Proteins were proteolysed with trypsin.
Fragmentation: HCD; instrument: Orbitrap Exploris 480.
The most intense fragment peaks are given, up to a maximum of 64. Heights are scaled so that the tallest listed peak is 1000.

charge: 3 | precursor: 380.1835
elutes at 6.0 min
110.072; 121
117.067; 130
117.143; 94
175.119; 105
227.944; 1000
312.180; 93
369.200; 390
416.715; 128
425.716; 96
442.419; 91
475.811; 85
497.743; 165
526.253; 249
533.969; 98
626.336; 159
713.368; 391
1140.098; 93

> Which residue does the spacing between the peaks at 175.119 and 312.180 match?
Gap: 137.061 | Match: histidine (H) | Residue mass: 137.059

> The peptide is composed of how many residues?
A total of 12 residues.

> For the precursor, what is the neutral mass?
From (m/z − 1.00728) × 3 we get 1137.529 Da.

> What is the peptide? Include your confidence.
- SGSGHSSGLGHR | 99%

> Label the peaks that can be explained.
y1 at 175.119 | y2 at 312.180 | y3 at 369.200 | y6 at 626.336 | y7 at 713.368 | y8²⁺ at 425.716 | y10²⁺ at 497.743 | y11²⁺ at 526.253 | y8-H2O²⁺ at 416.715 | a2 at 117.067 | imm(H) at 110.072